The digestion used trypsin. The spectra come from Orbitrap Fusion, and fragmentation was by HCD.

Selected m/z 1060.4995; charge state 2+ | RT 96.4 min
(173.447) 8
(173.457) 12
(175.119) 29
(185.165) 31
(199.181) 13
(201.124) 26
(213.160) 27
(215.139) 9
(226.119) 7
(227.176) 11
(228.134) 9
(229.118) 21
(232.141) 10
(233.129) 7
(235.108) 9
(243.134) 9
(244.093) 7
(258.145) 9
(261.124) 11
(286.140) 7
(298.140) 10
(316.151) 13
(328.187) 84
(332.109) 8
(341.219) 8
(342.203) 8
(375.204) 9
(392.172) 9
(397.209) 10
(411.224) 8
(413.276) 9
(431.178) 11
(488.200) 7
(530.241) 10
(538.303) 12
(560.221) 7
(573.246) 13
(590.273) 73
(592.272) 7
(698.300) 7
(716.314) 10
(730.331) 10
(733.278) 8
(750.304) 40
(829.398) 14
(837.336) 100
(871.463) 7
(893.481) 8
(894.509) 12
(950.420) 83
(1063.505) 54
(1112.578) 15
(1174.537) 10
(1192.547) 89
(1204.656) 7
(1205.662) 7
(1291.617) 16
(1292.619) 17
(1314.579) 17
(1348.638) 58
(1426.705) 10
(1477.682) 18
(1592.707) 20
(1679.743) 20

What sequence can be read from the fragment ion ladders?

Precursor record: m/z 1060.4995 | charge 2+ | neutral mass 2118.984 Da.

Start at 19.018 (water plus a proton) and follow the y series from the C-terminus:
y1 175.119: +156.101 = R
y2 232.141: +57.022 = G
y3 392.172: +160.031 = C(+57.02)
y5 590.273: +198.101 = perhaps P + T (order unknown)
y6 750.304: +160.031 = C(+57.02)
y7 837.336: +87.032 = S
y8 950.420: +113.084 = L/I
y9 1063.505: +113.085 = L/I
y10 1192.547: +129.042 = E
y11 1291.617: +99.070 = V
y12 1348.638: +57.021 = G
y13 1477.682: +129.044 = E
y14 1592.707: +115.025 = D
y15 1679.743: +87.036 = S
Subtracting the last y ion from MH+: 440.25 = an unresolved gap

b series, read from the N-terminus, starting from a proton (1.007):
b2 213.160: +212.153 = perhaps L/I + V (order unknown)
b3 328.187: +115.027 = D
b? 829.398: +501.211 = an unresolved gap

The complement of y 1679.743 lies 113.07 from b 328.187: L/I

These steps get as far as [212.153]DLSDEGVELLSC(cam)[198.101]C(cam)GR, leaving the gaps open. L = Leu or Ile.

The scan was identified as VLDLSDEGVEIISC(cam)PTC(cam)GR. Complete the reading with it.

212.153 Da is VL, whose residues add up to 212.152.
198.101 Da is PT, whose residues add up to 198.100.
The whole peptide comes to 2118.993 Da, against 2118.984 measured.

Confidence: confident, 99%
Marked peaks: 175.119 -> y1; 185.165 -> a2; 199.181 -> int II-CO; 201.124 -> int LS; 213.160 -> b2; 215.139 -> int EI-CO; 227.176 -> int II; 229.118 -> int LD; 232.141 -> y2; 243.134 -> int EI; 286.140 -> int EGV; 298.140 -> int DLS-H2O; 316.151 -> int DLS; 328.187 -> b3; 332.109 -> int SDE; 342.203 -> int LDL; 392.172 -> y3; 431.178 -> int DLSD; 573.246 -> y5-NH3; 590.273 -> y5; 733.278 -> y6-NH3; 750.304 -> y6; 829.398 -> b8; 837.336 -> y7; 950.420 -> y8; 1063.505 -> y9; 1174.537 -> y10-H2O; 1192.547 -> y10; 1291.617 -> y11; 1292.619 -> y11 M+1; 1348.638 -> y12; 1477.682 -> y13; 1592.707 -> y14; 1679.743 -> y15